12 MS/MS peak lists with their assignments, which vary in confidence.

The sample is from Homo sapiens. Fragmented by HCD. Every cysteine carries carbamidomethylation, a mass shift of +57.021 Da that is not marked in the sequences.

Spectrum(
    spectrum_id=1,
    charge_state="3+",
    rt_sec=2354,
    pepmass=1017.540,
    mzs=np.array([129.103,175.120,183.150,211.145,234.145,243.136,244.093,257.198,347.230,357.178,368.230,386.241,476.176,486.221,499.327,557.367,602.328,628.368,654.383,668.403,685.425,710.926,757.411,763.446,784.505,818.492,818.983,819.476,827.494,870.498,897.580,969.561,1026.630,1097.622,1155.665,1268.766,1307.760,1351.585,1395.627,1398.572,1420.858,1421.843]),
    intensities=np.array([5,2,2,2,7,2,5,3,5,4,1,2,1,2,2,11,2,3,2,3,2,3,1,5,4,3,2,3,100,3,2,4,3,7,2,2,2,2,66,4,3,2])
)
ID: (+42.01)-KGASGNAEPVEEGGAELDAEQGKKRKKPK (40%); or KGASGNAEPVEEGGAELDAEQGKKRKKPK(+42.01) (10%); or other (50%)
Localization is not certain.
Marked peaks under the best match:
129.103  y1-H2O
818.983  y14-H2O++
819.476  y14-NH3++

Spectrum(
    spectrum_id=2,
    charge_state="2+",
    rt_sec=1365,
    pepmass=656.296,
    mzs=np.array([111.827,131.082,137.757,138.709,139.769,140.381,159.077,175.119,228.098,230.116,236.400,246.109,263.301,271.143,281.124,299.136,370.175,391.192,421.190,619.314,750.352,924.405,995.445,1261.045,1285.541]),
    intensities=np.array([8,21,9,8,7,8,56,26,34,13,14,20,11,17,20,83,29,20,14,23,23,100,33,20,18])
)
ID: SASAASSMEVTDR (99%)
Marked peaks:
175.119  y1
391.192  y3
619.314  y5
750.352  y6
924.405  y8
995.445  y9
159.077  b2
246.109  b3
228.098  b3-H2O
299.136  b4-H2O
370.175  b5-H2O
131.082  a2

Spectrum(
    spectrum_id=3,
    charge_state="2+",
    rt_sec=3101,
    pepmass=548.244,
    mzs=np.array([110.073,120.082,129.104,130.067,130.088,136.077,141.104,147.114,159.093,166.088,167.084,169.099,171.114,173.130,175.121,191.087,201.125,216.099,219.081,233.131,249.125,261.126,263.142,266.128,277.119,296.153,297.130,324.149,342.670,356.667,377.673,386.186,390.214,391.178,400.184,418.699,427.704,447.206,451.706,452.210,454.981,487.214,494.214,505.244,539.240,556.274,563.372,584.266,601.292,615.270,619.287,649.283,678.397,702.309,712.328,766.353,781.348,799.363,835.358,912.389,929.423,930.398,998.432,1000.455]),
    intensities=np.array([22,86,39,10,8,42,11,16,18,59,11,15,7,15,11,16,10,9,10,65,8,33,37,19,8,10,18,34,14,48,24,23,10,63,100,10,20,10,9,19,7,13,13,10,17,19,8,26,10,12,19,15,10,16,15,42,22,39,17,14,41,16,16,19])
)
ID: PYWHQSMF (99%)
Marked peaks:
166.088  y1
297.130  y2
649.283  y5
835.358  y6
998.432  y7
261.126  b2
447.206  b3
584.266  b4
712.328  b5
356.667  b5++
799.363  b6
400.184  b6++
930.398  b7
494.214  y4-H2O
781.348  b6-H2O
391.178  b6-H2O++
912.389  b7-H2O
233.131  a2
556.274  a4
539.240  prec-H2O++
191.087  internal SM-CO
216.099  internal QS
219.081  internal SM
266.128  internal HQ
296.153  internal WH-CO
324.149  internal WH
452.210  internal WHQ
487.214  internal YWH
615.270  internal YWHQ
110.073  immonium H
120.082  immonium F
136.077  immonium Y
159.093  immonium W

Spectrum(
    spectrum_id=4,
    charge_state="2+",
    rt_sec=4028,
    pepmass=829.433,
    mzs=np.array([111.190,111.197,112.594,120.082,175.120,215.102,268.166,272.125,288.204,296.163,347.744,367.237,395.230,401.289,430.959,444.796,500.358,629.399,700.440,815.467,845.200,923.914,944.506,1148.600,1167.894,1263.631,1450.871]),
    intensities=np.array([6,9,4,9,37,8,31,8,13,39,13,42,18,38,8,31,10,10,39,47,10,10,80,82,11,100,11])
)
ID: (-17.03)-QAIVDGFEDAEVLLR (99%)
Marked peaks:
175.120  y1
288.204  y2
401.289  y3
500.358  y4
629.399  y5
700.440  y6
815.467  y7
944.506  y8
1148.600  y10
1263.631  y11
296.163  b3
395.230  b4
268.166  a3
367.237  a4
215.102  internal VD
272.125  internal VDG
120.082  immonium F

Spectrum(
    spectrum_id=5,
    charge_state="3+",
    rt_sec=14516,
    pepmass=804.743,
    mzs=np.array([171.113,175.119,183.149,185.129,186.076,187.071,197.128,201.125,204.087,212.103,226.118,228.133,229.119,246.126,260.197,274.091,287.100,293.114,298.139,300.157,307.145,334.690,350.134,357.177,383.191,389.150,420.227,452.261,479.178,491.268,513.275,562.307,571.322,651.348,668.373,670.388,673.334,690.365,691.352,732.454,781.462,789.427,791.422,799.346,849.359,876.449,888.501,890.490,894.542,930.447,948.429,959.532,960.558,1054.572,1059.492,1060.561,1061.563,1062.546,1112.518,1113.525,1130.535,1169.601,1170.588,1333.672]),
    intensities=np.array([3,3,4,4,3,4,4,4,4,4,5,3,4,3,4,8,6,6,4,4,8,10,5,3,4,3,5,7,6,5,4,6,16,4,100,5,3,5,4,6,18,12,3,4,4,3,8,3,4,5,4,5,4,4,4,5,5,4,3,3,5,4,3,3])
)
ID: DGNASGTTLLEALDCILPPTRPT (90%)
Marked peaks:
571.322  y5
668.373  y6
334.690  y6++
781.462  y7
894.542  y8
1054.572  y9
1169.601  y10
287.100  b3
930.447  b10
1059.492  b11
1130.535  b12
651.348  y6-NH3
789.427  y14-H2O++
1112.518  b12-H2O
185.129  internal AL
201.125  internal LD-CO
229.119  internal LD
300.157  internal ALD
389.150  internal LDC
452.261  internal PPTR
1113.525  b12-H2O iso1

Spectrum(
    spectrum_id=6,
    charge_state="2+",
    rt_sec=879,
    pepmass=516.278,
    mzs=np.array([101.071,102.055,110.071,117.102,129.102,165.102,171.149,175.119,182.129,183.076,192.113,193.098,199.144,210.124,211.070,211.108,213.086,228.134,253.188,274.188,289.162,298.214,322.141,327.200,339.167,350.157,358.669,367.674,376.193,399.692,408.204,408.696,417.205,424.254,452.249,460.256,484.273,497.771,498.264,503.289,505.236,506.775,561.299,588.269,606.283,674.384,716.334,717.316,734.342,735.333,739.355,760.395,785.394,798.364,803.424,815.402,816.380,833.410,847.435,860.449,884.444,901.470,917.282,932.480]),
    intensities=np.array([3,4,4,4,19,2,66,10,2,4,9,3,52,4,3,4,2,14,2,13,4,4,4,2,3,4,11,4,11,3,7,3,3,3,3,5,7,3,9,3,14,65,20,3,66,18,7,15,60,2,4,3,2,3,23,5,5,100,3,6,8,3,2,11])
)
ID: VVVQTESGGR (90%)
Marked peaks:
175.119  y1
289.162  y3
376.193  y4
505.236  y5
606.283  y6
734.342  y7
367.674  y7++
833.410  y8
417.205  y8++
932.480  y9
199.144  b2
298.214  b3
588.269  y6-H2O
716.334  y7-H2O
717.316  y7-NH3
358.669  y7-H2O++
815.402  y8-H2O
816.380  y8-NH3
408.204  y8-H2O++
408.696  y8-NH3++
171.149  a2
228.134  internal VQ
327.200  internal VVQ
101.071  immonium Q
102.055  immonium E

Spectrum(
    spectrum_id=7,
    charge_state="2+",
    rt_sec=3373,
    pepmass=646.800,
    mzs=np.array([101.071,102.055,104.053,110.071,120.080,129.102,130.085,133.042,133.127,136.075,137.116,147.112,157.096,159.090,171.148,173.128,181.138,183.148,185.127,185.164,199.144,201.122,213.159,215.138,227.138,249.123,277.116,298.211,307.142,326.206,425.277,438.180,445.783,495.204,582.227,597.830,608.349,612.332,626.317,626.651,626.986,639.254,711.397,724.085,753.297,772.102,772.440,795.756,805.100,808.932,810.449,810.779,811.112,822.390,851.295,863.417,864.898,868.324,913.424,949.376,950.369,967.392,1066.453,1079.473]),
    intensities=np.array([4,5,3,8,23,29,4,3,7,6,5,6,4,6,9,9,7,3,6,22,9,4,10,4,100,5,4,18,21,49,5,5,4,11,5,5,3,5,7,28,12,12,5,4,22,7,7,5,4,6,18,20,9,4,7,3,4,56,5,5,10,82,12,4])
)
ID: (+42.01)-ALVVDNGSGMCK (99%)
Marked peaks:
147.112  y1
307.142  y2
438.180  y3
495.204  y4
582.227  y5
639.254  y6
753.297  y7
868.324  y8
967.392  y9
1066.453  y10
227.138  b2
326.206  b3
425.277  b4
129.102  y1-H2O
130.085  y1-NH3
851.295  y8-NH3
949.376  y9-H2O
950.369  y9-NH3
199.144  a2
298.211  a3
185.164  internal LV-CO
213.159  internal LV
104.053  immonium M
133.042  immonium C(cam)

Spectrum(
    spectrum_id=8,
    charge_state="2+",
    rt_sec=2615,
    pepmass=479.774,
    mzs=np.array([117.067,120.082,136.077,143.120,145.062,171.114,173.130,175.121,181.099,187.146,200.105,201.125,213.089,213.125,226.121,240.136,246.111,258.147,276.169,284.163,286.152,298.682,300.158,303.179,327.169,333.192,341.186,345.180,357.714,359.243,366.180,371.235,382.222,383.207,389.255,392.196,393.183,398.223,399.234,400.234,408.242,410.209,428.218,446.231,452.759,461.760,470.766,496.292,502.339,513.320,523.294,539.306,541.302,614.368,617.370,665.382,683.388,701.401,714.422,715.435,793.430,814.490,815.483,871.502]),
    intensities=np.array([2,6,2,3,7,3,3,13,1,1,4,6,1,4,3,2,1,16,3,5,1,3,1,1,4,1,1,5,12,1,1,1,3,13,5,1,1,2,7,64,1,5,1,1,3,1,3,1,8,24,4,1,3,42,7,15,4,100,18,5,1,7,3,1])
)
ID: SGLSTLPQR (99%)
Marked peaks:
175.121  y1
303.179  y2
400.234  y3
513.320  y4
614.368  y5
701.401  y6
814.490  y7
871.502  y8
145.062  b2
258.147  b3
345.180  b4
446.231  b5
286.152  y2-NH3
382.222  y3-H2O
383.207  y3-NH3
496.292  y4-NH3
298.682  y5-H2O++
683.388  y6-H2O
399.234  y7-NH3++
240.136  b3-H2O
327.169  b4-H2O
428.218  b5-H2O
541.302  b6-H2O
117.067  a2
470.766  prec-H2O++
143.120  internal GL-CO
171.114  internal GL
173.130  internal LS-CO
201.125  internal LS
226.121  internal PQ

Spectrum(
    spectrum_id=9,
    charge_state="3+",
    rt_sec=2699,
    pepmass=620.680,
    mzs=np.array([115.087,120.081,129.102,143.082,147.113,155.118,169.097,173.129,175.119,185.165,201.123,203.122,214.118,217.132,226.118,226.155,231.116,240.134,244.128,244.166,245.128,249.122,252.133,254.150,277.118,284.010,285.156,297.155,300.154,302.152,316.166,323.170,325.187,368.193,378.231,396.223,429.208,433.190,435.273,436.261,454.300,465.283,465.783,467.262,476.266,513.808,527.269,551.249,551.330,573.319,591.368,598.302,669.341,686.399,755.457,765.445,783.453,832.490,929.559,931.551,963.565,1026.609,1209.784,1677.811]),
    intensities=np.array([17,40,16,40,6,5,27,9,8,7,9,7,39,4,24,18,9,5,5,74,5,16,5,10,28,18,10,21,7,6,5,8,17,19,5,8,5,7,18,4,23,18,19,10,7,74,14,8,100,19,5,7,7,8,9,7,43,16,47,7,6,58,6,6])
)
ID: AAAATVMAFPPGALHPLPK (99%)
Marked peaks:
147.113  y1
244.166  y2
454.300  y4
591.368  y5
929.559  y9
465.283  y9++
1026.609  y10
513.808  y10++
573.319  y17+++
143.082  b2
214.118  b3
285.156  b4
129.102  y1-H2O
226.155  y2-H2O
368.193  b5-H2O
467.262  b6-H2O
598.302  b7-H2O
669.341  b8-H2O
115.087  a2
173.129  internal TV-CO
201.123  internal TV
203.122  internal VM-CO
217.132  internal FP-CO
226.118  internal PGA
231.116  internal VM
244.128  internal AAT
245.128  internal FP
252.133  internal PPG
302.152  internal VMA
316.166  internal AFP
323.170  internal PPGA
120.081  immonium F
465.783  y9++ iso1

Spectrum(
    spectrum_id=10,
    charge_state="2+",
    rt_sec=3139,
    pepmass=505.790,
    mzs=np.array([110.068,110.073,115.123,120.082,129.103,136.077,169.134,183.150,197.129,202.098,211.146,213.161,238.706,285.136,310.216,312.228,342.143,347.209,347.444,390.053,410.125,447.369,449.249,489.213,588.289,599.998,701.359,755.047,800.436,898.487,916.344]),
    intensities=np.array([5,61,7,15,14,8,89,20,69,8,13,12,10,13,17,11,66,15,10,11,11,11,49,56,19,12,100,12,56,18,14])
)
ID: IPVLVFHAD (99%)
Marked peaks:
342.143  y3
489.213  y4
588.289  y5
800.436  y7
449.249  y8++
211.146  b2
310.216  b3
183.150  a2
169.134  internal PV-CO
197.129  internal PV
213.161  internal VL
285.136  internal FH
312.228  internal VLV
110.073  immonium H
120.082  immonium F

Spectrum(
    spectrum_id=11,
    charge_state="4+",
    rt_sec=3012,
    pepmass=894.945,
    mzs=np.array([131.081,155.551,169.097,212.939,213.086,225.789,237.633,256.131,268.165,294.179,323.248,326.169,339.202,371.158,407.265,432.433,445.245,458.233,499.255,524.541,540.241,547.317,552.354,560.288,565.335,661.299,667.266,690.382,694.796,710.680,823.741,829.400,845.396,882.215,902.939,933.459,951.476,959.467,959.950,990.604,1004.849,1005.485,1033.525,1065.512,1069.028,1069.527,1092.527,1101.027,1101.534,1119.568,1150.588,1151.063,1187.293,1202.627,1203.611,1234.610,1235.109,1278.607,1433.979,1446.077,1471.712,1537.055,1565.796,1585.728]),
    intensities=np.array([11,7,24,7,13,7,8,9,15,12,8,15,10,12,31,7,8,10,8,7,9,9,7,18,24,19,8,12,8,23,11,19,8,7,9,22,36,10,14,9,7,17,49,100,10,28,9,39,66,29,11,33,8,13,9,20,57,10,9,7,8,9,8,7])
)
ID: SAPPVLPADSSSPAVAPDLFWGTYRPHVYFGM(+15.99)K (90%)
Marked peaks:
661.299  y5
1150.588  y9
1471.712  y12
829.400  y13++
902.939  y14++
959.467  y15++
1065.512  y17++
710.680  y17+++
1101.027  y18++
1234.610  y21++
256.131  b3
565.335  b6
1069.028  y18-CH4SO++
1092.527  y18-NH3++
547.317  b6-H2O
131.081  a2
268.165  internal PAV
294.179  internal PPV
326.169  internal PDL
339.202  internal PAVA
371.158  internal PADS
407.265  internal PPVL
1101.534  y18++ iso1

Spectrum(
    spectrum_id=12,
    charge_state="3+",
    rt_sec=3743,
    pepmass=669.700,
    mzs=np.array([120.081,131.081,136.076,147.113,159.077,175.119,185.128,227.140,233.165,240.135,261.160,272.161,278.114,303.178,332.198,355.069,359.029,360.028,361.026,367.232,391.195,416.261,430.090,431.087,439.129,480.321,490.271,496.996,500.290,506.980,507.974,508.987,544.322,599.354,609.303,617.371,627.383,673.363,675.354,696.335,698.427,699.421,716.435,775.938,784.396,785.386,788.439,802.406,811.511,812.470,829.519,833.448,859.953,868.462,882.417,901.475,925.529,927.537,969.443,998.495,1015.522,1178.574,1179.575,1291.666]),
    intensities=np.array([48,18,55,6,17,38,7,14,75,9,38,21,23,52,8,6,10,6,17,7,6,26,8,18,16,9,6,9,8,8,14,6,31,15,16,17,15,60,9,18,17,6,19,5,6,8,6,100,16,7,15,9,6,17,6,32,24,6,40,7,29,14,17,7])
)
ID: FIASVVVLYNVEEQLQR (99%)
Marked peaks:
175.119  y1
303.178  y2
416.261  y3
544.322  y4
673.363  y5
802.406  y6
901.475  y7
1015.522  y8
1178.574  y9
1291.666  y10
261.160  b2
332.198  b3
617.371  b6
716.435  b7
829.519  b8
784.396  y6-H2O
785.386  y6-NH3
998.495  y8-NH3
500.290  b5-H2O
599.354  b6-H2O
698.427  b7-H2O
811.511  b8-H2O
233.165  a2
131.081  internal AS-CO
159.077  internal AS
185.128  internal IA
272.161  internal IAS
278.114  internal YN
391.195  internal LYN
120.081  immonium F
136.076  immonium Y
1179.575  y9 iso1